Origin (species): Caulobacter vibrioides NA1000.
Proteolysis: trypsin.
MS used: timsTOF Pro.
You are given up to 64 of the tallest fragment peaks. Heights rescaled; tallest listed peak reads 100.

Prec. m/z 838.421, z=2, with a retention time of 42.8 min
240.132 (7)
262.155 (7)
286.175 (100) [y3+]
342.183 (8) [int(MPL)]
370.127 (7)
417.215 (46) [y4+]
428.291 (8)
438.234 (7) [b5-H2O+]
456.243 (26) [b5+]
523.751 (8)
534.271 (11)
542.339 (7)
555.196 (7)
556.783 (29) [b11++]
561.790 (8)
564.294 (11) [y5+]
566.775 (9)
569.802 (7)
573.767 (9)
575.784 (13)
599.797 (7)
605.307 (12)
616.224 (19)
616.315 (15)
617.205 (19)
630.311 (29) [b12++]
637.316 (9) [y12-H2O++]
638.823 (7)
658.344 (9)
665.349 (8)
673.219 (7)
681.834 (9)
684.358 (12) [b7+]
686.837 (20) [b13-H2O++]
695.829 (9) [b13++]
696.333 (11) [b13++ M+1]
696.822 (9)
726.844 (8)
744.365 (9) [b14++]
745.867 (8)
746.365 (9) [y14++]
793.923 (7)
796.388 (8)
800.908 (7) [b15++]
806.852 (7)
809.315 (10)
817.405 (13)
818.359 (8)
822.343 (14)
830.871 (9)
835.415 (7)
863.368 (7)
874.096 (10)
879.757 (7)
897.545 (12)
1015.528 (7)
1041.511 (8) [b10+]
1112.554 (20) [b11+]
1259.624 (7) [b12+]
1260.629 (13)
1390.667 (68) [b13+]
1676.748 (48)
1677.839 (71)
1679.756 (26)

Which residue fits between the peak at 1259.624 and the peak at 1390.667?
A residue mass of 131.040, that of methionine (M), matches the observed gap of 131.043.

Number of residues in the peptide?
It contains 16 residues.

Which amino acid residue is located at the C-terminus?
Glycine [G].

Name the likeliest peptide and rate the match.
SPLSALDKNDAFMPLG
Estimated confidence: 99%
Next best: none

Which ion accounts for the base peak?
Ion y3+ is the peak at m/z 286.175: the last 3 residues (PLG), charge 1+.

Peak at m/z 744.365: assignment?
Peak at m/z 744.365, assigned b14++: the first 14 residues (SPLSALDKNDAFMP), charge 2+.

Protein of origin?
histidine kinase (CCNA_02637, A0A0H3CB45), residues 323 to 338.